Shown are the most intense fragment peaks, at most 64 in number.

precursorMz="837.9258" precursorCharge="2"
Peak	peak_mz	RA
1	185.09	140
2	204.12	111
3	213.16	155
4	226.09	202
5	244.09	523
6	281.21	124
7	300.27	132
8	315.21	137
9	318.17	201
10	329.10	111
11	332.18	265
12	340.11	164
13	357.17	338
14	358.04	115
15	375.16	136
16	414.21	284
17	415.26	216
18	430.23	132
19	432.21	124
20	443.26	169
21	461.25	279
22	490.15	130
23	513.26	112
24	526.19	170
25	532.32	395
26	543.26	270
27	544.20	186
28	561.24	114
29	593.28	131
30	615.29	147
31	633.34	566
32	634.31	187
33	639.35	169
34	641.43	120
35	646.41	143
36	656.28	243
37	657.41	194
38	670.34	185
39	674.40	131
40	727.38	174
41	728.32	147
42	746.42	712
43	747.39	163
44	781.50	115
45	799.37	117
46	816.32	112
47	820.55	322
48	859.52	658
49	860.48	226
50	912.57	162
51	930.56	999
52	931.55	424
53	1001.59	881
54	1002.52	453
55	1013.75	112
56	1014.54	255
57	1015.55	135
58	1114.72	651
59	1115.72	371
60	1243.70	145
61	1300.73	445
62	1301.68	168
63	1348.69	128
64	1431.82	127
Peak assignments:
y2 204.12
y3 332.18
y4 461.25
y5 532.32
y6 633.34
y7 746.42
y8 859.52
y8^2 430.23
y9 930.56
y10 1001.59
y11 1114.72
y12 1243.70
y13 1300.73
y14 1431.82
b2 244.09
b3 375.16
b4 432.21
b5 561.24
b6 674.40
b8 816.32
y3-NH3 315.21
y4-H2O 443.26
y6-H2O 615.29
y9-H2O 912.57
b2-H2O 226.09
b3-H2O 357.17
b4-H2O 414.21
b5-H2O 543.26
b6-H2O 656.28
b7-H2O 727.38
b8-NH3 799.37
a10 1014.54
y6+i 634.31
y7+i 747.39
y8+i 860.48
y9+i 931.55
y10+i 1002.52
y11+i 1115.72
y13+i 1301.68
Rank 1: ENMGELAALLTAEQGK, 0.99
Monoisotopic mass: 1673.8294 Da | Error: +4.5 ppm | Bonds covered: 13 of 15 | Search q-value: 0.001 | Observed mass: 1673.837 Da

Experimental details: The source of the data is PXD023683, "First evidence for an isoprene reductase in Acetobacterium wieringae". Sample details: organism: enrichment culture (Acetobacterium wieringae and Comamonas sp.); material: cells; medium: H2/bicarbonate minimal medium; treatment: no isoprene; time: 10 days. Protein cleavage by trypsin. Fragmentation: HCD; instrument: Orbitrap Fusion Lumos. Fragment tolerance: 0.5 m/z.